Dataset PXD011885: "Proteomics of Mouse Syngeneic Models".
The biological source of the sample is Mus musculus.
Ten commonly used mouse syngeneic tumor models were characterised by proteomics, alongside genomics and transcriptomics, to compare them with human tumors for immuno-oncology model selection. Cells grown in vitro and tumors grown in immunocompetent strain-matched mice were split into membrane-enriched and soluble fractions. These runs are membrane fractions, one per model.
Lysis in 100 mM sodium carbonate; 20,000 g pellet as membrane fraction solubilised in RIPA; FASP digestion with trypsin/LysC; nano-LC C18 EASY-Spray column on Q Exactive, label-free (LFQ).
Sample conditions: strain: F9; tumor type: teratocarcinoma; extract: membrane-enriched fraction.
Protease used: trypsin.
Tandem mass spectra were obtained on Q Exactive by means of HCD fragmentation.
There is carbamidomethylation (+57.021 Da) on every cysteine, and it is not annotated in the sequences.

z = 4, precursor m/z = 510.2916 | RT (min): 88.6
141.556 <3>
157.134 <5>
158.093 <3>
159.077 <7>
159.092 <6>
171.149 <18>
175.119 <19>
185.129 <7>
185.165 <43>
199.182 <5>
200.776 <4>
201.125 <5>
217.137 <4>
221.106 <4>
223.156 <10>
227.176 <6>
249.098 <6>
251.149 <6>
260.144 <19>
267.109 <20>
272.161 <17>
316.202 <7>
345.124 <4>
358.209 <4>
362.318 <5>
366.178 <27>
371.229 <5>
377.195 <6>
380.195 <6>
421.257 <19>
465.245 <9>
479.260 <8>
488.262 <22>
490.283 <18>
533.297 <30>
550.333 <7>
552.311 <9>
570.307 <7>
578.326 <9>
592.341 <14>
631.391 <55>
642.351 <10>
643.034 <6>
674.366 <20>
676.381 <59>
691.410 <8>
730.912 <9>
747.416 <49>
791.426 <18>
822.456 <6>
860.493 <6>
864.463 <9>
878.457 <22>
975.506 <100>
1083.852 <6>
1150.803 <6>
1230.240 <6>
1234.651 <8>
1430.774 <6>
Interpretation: IVVEHIIMKPSCPLFVR 99%
Chemical formula: C94H156N24O22S2
Mass error: +5.2 ppm
Share of listed intensity explained: 65%
Bond coverage: 12 of 16
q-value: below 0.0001
Protein match: Transmembrane protein 33 (Tmem33, Q9CR67)
Residues: 213-229
Organism: Mus musculus
Order taken from the database: V2-E4, P13-L14, F15-V16
Fragment assignments:
ion	m/z
y1 +R	175.119
y3 +FV	421.257
y5 +PL	631.391
y5^2+	316.202
y6 +C	791.426
y7 +S	878.457
y8 +P	975.506
y8^2+	488.262
y9^2+ +K	552.311
y10 +M	1234.651
y11^2+ +I	674.366
y12^2+ +I	730.912
y13^3+ +H	533.297
y16^3+ +VVE	642.351
b5	578.326
b6 +I	691.410
y1-NH3	158.093
y8-H2O^2+	479.260
a2	185.165
a5	550.333
II-CO internal	199.182
HI-CO internal	223.156
II internal	227.176
EH-H2O internal	249.098
HI internal	251.149
MK internal	260.144
EH internal	267.109
PSC internal	345.124
VEH internal	366.178
EHI internal	380.195
VVEH internal	465.245